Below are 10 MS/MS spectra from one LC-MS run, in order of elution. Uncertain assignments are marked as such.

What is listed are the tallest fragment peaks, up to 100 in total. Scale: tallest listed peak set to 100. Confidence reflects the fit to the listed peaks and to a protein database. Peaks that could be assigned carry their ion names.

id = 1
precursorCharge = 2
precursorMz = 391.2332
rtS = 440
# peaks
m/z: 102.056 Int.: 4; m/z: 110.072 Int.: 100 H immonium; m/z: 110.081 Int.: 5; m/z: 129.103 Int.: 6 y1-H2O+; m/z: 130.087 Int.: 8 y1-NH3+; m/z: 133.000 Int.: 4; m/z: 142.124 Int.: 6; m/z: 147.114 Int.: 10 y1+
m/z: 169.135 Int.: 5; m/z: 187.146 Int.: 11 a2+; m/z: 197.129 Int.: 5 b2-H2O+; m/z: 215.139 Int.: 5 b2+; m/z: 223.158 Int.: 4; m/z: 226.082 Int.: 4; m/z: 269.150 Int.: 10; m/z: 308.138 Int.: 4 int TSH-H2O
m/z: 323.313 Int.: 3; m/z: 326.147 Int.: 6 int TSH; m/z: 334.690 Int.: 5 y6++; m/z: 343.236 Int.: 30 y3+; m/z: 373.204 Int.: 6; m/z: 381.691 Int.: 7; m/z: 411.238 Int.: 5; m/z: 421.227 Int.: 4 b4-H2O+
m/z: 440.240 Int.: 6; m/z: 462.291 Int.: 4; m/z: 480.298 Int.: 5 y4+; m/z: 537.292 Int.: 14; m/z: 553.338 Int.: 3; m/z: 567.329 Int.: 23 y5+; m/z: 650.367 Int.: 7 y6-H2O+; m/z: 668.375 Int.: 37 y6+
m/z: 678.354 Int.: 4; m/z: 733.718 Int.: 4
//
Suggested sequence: LTSHPVK
Estimated confidence: 0.95
Not ruled out: none
PTMs: none
Formula: C35H60N10O10
Observed mass: 780.452 Da

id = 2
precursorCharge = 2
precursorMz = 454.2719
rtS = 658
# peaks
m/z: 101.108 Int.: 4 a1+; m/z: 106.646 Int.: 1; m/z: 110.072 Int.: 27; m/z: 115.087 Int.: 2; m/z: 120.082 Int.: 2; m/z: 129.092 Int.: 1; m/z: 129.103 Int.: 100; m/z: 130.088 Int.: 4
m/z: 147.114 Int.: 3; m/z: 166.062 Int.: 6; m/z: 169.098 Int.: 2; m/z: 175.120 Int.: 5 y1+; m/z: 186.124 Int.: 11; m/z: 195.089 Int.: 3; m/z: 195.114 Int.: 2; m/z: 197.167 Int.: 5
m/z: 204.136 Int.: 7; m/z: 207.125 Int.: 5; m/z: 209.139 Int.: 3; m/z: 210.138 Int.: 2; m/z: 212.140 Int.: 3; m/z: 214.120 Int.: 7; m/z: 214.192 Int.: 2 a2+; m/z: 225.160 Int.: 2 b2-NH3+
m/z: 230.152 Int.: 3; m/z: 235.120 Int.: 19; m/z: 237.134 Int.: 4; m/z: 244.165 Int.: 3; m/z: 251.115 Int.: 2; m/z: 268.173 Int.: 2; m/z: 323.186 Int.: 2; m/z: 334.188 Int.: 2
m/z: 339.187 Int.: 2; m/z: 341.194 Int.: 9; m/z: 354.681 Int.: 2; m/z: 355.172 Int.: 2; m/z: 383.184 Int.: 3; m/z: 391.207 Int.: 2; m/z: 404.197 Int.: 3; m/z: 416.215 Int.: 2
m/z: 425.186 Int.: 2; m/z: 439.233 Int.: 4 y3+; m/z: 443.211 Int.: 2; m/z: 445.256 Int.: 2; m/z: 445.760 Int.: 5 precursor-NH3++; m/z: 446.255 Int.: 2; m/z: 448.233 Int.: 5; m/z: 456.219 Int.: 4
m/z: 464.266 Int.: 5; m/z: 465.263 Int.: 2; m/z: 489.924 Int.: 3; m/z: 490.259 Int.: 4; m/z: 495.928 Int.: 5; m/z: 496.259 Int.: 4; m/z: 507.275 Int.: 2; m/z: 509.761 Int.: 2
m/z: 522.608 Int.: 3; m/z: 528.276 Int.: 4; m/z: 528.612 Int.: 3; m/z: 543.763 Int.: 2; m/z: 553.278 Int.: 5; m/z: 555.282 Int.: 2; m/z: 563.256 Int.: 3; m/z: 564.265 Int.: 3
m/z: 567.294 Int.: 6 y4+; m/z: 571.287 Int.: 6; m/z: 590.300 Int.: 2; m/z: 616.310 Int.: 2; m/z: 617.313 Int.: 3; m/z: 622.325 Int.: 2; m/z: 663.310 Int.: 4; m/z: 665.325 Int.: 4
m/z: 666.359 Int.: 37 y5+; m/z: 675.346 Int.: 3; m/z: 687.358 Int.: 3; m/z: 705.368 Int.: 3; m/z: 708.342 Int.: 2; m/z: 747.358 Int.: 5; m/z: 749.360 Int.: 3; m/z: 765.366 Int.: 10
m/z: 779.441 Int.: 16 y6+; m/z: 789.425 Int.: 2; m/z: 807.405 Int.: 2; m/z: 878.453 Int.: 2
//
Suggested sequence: KIVQYTR
Estimated confidence: 0.85
Not ruled out: none
PTMs: none
Formula: C41H70N12O11
Observed mass: 906.529 Da

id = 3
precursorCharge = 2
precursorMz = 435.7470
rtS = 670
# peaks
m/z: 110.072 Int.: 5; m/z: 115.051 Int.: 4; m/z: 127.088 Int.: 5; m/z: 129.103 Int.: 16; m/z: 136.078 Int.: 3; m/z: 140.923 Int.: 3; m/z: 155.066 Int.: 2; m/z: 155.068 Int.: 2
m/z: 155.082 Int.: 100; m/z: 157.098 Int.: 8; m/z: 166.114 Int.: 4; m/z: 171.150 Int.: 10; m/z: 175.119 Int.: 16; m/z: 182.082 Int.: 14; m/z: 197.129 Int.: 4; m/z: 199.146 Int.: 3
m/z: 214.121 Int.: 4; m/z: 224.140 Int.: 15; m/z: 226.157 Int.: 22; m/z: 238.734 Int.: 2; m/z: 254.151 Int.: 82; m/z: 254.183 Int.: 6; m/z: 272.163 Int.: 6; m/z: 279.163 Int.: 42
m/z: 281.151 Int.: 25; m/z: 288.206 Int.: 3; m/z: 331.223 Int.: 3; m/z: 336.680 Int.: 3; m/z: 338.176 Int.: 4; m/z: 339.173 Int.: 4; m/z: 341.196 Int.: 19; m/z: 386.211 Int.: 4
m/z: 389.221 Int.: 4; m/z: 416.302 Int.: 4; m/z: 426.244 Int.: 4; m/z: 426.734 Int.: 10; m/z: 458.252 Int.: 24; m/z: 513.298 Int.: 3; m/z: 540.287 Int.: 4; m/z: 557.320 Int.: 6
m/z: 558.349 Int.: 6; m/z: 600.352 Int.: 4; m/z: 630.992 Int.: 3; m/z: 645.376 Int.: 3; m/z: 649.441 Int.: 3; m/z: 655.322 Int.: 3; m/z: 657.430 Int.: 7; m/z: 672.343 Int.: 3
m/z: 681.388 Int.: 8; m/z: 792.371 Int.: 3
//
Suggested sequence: no confident match
Observed mass: 869.479 Da

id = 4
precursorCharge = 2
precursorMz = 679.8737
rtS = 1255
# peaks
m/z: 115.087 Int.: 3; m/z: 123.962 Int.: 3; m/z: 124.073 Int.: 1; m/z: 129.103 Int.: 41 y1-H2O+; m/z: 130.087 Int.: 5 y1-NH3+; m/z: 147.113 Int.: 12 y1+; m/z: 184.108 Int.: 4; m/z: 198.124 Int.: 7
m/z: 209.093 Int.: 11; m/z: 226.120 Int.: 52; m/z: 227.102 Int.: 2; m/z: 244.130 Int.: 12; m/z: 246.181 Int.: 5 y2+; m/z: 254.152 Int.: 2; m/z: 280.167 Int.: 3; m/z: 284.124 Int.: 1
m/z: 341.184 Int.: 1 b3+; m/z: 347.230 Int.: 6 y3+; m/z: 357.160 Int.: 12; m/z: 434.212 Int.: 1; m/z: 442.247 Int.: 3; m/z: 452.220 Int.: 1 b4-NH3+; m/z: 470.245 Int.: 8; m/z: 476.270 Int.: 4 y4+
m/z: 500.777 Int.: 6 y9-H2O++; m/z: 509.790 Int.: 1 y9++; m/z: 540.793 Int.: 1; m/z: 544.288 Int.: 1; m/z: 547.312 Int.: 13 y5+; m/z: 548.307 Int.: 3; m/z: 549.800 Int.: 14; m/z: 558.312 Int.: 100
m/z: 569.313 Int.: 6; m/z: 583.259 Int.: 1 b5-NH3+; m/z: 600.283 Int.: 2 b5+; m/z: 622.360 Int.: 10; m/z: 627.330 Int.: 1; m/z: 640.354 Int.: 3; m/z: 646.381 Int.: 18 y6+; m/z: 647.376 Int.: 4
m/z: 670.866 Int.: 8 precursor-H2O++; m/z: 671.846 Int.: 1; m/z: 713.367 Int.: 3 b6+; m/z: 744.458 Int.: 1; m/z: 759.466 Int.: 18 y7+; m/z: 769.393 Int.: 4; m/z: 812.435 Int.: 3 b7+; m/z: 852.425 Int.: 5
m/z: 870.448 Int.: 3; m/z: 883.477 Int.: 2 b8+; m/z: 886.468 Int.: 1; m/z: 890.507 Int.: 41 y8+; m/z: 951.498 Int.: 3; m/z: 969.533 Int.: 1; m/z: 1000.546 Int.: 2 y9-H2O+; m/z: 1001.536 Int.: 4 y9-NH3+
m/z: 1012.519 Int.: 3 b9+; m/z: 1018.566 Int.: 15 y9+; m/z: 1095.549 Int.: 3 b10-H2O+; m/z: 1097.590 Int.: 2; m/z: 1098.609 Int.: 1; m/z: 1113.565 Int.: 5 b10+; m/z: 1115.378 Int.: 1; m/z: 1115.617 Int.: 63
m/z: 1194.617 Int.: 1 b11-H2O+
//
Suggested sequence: GK[+42.0106]P[+15.9949]QMIVAETVK
Estimated confidence: 0.99
Not ruled out: none
PTMs: acetylation on K2 and oxidation on P3
Formula: C59H103N15O19S
Observed mass: 1357.733 Da

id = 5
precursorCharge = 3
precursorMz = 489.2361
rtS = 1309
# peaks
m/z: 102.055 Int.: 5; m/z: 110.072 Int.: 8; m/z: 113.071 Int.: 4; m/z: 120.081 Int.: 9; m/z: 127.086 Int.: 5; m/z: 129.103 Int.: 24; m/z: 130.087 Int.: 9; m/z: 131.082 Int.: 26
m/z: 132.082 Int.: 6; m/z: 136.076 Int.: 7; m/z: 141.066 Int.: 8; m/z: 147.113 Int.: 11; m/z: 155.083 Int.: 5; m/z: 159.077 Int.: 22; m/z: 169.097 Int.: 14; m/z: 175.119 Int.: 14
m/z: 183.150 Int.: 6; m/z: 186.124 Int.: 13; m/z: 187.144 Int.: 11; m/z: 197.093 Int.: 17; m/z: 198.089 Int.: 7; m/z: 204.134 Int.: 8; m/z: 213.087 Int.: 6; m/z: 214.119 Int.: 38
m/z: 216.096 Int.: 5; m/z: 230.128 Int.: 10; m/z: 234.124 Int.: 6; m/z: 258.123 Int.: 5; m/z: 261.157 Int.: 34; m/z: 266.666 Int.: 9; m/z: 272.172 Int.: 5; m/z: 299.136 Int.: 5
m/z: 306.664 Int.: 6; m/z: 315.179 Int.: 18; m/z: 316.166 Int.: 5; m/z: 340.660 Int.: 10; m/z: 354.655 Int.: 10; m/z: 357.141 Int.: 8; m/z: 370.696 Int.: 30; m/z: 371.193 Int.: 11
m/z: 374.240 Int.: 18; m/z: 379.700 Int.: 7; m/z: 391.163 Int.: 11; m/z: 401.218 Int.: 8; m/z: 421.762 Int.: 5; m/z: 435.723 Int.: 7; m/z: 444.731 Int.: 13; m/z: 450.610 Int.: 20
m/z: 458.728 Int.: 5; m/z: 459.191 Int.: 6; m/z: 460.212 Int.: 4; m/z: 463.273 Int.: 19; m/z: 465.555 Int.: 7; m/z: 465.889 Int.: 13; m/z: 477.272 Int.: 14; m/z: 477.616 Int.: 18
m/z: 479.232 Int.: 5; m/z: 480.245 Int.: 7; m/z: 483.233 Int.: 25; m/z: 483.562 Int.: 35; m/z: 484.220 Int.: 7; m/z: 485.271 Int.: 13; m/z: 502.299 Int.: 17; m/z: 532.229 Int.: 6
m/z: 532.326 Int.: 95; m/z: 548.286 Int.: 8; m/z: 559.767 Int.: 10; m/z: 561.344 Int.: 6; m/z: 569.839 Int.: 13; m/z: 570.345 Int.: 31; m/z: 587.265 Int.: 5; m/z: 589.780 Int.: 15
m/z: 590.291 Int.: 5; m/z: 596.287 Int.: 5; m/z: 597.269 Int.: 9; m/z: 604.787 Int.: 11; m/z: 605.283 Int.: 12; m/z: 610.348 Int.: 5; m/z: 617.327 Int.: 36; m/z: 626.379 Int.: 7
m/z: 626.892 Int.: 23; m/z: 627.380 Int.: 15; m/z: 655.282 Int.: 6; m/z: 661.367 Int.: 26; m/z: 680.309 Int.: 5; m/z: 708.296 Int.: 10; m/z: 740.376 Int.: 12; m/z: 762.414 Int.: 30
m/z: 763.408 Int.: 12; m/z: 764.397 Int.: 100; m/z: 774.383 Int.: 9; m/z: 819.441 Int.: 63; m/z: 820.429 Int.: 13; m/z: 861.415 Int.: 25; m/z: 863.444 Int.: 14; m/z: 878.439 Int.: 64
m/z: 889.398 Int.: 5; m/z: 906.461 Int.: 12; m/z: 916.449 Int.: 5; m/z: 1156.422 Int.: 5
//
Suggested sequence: no confident match
Observed mass: 1464.686 Da

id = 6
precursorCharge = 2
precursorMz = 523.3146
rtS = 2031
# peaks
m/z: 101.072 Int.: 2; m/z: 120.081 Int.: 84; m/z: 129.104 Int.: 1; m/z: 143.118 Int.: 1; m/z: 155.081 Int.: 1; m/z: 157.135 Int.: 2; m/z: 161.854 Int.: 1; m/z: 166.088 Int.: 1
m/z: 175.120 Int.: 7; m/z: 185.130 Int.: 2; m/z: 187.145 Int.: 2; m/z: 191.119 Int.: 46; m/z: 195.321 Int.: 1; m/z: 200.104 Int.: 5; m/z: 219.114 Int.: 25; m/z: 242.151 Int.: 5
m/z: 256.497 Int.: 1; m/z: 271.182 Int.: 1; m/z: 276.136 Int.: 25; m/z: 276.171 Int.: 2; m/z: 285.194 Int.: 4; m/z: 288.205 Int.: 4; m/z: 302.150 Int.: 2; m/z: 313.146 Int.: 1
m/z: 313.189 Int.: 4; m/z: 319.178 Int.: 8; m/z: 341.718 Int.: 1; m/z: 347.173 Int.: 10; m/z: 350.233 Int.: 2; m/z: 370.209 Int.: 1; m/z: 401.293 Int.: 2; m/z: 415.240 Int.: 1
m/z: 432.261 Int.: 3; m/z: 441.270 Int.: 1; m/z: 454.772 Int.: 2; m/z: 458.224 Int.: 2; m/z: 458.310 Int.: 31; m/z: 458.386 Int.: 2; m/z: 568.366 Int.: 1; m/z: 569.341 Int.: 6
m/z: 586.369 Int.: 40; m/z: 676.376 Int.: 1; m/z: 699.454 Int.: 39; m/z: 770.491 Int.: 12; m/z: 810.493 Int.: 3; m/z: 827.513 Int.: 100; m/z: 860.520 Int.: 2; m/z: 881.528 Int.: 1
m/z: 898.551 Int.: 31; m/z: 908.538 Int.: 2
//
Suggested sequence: unknown
Observed mass: 1044.615 Da

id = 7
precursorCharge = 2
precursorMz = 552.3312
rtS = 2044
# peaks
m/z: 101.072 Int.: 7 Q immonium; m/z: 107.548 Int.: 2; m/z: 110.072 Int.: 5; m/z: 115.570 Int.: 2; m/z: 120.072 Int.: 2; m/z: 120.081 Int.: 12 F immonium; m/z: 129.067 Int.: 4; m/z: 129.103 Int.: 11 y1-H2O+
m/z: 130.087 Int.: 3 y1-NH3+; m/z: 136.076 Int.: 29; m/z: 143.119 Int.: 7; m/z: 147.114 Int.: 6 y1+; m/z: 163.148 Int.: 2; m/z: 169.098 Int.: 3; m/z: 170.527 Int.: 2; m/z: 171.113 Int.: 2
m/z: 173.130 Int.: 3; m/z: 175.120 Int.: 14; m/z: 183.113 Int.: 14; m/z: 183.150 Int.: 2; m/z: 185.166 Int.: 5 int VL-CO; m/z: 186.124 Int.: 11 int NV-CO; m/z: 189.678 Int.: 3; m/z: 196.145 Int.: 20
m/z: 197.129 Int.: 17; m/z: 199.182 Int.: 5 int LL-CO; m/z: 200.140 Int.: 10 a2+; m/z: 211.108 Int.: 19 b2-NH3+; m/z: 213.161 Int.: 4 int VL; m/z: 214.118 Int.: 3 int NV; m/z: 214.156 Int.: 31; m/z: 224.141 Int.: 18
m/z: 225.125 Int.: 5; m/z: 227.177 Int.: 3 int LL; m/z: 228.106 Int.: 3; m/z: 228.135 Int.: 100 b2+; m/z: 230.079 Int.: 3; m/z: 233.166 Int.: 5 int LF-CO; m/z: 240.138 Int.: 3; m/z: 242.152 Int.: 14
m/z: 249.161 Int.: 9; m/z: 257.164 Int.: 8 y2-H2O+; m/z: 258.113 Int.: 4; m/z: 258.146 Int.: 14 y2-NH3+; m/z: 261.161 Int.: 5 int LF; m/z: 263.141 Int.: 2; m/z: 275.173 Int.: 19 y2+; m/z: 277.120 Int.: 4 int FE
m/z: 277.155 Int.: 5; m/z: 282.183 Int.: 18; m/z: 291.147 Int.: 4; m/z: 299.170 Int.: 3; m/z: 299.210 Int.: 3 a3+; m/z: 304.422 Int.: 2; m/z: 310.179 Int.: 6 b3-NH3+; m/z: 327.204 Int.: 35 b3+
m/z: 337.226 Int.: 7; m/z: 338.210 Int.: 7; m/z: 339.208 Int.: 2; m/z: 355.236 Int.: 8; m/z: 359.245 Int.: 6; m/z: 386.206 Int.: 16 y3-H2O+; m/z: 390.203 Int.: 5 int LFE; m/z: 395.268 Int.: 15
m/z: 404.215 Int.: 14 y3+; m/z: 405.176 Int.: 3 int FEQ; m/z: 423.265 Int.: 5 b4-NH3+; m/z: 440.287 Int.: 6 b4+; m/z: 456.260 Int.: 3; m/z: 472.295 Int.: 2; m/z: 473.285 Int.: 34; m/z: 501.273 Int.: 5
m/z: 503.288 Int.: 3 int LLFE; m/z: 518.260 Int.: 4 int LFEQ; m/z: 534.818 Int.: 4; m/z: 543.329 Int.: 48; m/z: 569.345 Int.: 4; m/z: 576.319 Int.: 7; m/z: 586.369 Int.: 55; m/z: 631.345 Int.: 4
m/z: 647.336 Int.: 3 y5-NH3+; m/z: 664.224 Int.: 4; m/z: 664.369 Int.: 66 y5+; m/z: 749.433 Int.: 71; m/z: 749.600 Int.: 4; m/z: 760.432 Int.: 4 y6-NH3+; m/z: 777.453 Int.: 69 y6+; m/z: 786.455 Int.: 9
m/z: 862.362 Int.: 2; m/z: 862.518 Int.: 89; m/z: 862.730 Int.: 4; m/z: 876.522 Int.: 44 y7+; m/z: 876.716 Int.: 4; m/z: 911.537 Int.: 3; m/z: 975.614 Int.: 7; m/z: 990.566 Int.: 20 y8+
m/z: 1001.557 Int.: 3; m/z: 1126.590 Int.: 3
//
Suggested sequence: LNVLLFEQK
Estimated confidence: 0.98
Not ruled out: none
PTMs: none
Formula: C52H86N12O14
Observed mass: 1102.648 Da

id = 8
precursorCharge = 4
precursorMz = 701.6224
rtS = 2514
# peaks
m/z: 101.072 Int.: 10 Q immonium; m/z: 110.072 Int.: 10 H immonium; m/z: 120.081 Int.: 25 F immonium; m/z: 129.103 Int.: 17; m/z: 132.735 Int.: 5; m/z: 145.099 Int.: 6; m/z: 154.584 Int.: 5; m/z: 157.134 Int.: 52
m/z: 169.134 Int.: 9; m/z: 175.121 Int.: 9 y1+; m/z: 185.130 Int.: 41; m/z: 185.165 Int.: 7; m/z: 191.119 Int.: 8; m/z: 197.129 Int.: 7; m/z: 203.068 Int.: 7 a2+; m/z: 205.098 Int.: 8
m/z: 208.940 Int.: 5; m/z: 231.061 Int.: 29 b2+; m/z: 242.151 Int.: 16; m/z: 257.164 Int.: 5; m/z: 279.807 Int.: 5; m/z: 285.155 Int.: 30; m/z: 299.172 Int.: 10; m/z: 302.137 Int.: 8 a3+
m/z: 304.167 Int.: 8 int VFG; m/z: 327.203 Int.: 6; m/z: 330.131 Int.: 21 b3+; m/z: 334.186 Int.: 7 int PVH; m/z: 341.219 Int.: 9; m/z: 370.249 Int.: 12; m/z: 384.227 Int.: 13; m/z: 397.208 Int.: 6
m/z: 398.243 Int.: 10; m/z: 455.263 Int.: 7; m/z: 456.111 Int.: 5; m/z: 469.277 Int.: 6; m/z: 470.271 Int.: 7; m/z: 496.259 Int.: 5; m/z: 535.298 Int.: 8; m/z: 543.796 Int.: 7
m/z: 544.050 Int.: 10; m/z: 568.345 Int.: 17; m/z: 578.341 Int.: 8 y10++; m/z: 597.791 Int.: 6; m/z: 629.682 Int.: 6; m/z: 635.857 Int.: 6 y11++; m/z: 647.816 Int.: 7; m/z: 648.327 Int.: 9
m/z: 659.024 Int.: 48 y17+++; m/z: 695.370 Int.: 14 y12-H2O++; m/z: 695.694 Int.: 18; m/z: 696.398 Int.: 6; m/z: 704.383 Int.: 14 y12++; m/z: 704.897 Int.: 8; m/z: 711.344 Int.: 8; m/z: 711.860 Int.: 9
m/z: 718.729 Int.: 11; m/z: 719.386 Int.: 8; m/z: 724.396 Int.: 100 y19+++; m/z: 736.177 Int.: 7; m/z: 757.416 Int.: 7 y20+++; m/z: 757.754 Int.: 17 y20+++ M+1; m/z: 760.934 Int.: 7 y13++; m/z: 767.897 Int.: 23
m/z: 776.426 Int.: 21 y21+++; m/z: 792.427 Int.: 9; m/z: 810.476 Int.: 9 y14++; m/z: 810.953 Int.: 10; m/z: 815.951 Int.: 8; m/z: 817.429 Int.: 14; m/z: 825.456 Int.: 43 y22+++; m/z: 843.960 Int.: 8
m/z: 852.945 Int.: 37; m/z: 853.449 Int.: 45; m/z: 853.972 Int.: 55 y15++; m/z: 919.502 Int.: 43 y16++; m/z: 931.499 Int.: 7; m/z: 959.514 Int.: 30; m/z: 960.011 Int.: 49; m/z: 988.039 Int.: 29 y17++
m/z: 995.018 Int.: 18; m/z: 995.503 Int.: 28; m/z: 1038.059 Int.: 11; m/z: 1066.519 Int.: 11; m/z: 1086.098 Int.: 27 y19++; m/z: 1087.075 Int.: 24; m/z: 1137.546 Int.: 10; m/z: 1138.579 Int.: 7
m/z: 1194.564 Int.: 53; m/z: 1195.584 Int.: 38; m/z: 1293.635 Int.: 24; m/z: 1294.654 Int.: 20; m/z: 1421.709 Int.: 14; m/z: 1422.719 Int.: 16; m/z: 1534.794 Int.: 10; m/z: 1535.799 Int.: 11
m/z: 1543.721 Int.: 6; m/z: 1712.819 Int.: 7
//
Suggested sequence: DDVFGVPVHMSVLHDAVVWQLAGRR
Estimated confidence: 0.99
Not ruled out: none
PTMs: none
Formula: C126H195N37O34S
Observed mass: 2802.460 Da
Probably mixed in: LAGGVAVIQVGAATETEMKEK/3 at m/z 701.38, with 185.13 -> b2+, 242.15 -> b3+, 299.17 -> b4+, 398.24 -> b5+, 469.28 -> b6+, 568.35 -> b7+, 1066.52 -> y9+, 1137.55 -> y10+, 1194.56 -> y11+, 1293.64 -> y12+, 1421.71 -> y13+, 1534.79 -> y14+

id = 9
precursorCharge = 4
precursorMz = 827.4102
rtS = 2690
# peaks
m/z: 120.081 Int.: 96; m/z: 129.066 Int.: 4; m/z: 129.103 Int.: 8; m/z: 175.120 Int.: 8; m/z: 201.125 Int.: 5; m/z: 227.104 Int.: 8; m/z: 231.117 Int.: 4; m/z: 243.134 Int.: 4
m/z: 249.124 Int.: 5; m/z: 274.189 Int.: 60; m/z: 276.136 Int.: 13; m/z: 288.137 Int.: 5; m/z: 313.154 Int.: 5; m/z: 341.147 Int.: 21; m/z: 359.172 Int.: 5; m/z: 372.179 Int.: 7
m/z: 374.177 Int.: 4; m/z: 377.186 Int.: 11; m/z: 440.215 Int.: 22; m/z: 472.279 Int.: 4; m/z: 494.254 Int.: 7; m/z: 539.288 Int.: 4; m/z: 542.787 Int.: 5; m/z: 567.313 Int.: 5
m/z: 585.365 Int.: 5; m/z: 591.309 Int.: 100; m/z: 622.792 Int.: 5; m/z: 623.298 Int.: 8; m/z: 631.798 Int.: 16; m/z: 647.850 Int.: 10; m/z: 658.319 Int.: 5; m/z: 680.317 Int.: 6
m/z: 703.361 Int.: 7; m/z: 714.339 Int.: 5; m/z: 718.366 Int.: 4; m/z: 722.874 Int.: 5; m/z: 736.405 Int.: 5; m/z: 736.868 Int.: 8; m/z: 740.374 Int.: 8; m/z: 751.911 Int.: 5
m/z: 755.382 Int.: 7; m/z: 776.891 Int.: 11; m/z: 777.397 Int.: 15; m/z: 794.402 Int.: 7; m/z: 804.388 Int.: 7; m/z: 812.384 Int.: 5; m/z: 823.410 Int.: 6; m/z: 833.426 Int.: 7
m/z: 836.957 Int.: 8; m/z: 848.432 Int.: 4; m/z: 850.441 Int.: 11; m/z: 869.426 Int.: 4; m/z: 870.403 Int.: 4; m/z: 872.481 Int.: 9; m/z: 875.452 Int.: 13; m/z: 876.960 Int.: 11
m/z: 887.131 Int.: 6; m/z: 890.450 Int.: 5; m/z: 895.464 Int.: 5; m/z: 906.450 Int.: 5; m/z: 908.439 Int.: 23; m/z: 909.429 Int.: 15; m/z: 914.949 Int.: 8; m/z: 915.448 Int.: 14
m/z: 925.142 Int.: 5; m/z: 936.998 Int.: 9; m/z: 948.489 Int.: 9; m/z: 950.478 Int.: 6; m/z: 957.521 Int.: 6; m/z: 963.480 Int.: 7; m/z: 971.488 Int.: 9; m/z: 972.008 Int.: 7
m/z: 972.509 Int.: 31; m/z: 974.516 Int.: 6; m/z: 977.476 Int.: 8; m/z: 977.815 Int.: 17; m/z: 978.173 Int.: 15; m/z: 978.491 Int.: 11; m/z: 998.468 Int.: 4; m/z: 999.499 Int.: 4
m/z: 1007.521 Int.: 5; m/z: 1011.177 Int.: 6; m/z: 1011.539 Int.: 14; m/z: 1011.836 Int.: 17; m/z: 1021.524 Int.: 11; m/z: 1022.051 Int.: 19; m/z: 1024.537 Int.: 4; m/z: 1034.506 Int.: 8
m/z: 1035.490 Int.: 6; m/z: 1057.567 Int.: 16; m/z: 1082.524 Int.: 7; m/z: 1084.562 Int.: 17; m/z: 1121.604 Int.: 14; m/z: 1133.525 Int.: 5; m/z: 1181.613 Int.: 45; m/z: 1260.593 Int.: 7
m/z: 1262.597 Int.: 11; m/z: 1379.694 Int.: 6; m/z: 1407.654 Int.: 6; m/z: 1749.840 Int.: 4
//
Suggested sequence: no peptide assigned
Observed mass: 3305.612 Da

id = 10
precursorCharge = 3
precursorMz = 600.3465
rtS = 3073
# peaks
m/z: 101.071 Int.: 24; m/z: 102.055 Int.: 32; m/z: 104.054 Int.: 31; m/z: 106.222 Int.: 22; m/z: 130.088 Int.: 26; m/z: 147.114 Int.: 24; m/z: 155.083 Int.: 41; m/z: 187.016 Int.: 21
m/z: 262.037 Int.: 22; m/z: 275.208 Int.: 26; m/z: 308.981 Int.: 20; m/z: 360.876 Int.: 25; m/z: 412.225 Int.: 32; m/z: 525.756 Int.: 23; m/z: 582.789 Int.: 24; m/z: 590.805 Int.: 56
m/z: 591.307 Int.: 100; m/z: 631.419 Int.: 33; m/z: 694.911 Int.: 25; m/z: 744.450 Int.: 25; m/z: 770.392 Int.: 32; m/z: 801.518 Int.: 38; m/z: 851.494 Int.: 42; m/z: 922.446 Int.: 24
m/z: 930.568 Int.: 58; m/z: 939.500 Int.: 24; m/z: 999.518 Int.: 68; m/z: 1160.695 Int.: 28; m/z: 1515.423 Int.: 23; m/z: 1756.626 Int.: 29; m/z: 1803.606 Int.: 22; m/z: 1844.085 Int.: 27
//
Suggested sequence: none found
Observed mass: 1798.018 Da

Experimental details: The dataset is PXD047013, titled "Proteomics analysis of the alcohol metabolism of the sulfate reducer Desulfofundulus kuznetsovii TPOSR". Species: Desulfofundulus sp. TPOSR. Recorded for this sample: strain: TPOSR (DSM 110707); genome: GCF_011393055.1; material: cells; treatment: lactate (20 mM) as electron donor; time: mid-exponential phase. Digestion: trypsin. The instrument in this experiment was Orbitrap Exploris 480; ions were fragmented by HCD.